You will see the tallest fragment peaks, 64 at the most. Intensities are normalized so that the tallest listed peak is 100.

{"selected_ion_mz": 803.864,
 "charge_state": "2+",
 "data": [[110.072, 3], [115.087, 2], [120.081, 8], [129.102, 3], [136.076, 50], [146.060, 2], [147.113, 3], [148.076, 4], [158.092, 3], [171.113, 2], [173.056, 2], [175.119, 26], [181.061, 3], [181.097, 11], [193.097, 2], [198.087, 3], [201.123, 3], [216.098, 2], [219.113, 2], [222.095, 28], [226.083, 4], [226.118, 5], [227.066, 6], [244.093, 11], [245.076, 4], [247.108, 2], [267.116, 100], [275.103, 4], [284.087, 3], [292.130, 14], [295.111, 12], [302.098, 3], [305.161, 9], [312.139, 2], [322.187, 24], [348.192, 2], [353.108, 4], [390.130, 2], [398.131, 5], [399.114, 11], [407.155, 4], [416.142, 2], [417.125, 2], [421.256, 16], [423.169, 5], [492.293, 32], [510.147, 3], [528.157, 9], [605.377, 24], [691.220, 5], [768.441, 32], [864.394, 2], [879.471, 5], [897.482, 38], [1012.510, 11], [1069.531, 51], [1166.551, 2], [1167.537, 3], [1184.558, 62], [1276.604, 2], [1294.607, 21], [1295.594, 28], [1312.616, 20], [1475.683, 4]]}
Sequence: MYQDGDEYLAVFR, almost certain
Chemical formula: C72H103N17O23S; Explained intensity: 83%; Backbone bonds with an ion: 12 of 12; Neutral mass: 1605.713 Da; Order taken from the database: none
Peaks accounted for: 267.116 (a2), 1184.558 (y10), 1069.531 (y9), 136.076 (Y immonium), 897.482 (y7), 492.293 (y4), 768.441 (y6), 1295.594 (y11-NH3), 175.119 (y1), 605.377 (y5), 322.187 (y2), 1294.607 (y11-H2O), 1312.616 (y11), 421.256 (y3), 292.130 (internal YQ), 295.111 (b2), 244.093 (internal QD), 1012.510 (y8), 305.161 (y2-NH3), 120.081 (F immonium), 227.066 (internal DE-H2O), 423.169 (b3), 879.471 (y7-H2O), 1475.683 (y12), 407.155 (internal YQD), 245.076 (internal DE), 158.092 (y1-NH3), 284.087 (internal GDE-H2O), 1167.537 (y10-NH3), 302.098 (internal GDE), 171.113 (internal AV), 416.142 (internal QDGD), 173.056 (internal DG), 417.125 (internal DGDE), 216.098 (internal QD-CO), 348.192 (internal YLA), 1166.551 (y10-H2O)

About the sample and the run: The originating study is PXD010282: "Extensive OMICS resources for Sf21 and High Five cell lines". The study's record names Spodoptera frugiperda and Trichoplusia ni. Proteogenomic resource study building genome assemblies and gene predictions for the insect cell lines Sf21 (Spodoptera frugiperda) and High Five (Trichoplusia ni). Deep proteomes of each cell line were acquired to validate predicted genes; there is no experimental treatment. Conditions of this sample: strain: Sf21; material: cells; extract: tryptic peptides, high pH reversed-phase prefractionated; method: MaxQuant Andromeda peak list, HCD FTMS. Digest: trypsin. Charge deconvolution was applied to those fragments whose charge was readable.